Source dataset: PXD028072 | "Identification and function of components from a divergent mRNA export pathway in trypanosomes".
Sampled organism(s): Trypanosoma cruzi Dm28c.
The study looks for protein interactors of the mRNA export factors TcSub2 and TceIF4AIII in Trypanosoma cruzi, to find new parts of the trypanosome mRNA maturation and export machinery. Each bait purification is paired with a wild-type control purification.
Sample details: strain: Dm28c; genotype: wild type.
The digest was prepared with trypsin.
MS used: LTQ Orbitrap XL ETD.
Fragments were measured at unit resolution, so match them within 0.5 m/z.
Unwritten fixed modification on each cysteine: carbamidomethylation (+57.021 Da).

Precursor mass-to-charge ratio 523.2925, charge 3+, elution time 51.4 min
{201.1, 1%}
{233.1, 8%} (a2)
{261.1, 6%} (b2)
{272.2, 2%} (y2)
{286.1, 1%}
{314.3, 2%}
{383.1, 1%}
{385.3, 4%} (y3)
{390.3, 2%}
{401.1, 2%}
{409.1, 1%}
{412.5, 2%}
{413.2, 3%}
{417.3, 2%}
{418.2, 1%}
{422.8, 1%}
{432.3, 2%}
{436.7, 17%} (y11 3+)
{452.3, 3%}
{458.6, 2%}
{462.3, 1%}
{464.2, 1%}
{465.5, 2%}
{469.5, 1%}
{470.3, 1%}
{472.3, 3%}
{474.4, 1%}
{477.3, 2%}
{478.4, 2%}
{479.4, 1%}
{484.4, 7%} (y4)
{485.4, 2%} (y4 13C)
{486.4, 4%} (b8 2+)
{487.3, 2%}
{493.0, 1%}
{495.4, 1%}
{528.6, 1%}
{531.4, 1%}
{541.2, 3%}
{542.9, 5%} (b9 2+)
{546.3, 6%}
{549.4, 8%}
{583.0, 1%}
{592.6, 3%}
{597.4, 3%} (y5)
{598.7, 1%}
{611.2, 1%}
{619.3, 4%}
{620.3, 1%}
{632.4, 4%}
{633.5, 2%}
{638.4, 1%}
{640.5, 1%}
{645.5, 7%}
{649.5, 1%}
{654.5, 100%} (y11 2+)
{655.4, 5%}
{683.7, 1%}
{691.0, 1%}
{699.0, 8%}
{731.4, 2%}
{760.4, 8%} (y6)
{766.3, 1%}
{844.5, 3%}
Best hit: FLPEHSPYLVIPR (confidence 0.99)
Mods: none
Monoisotopic mass: 1566.8558 Da
Precursor mass error: -0.1 ppm
Matched intensity: 59%
Bonds covered: 6 of 12
From protein: Calpain-like cysteine peptidase (TCDM_09424, V5B5I4)
Position in protein: 747-759
Organism: Trypanosoma cruzi
Observed mass: 1566.856 Da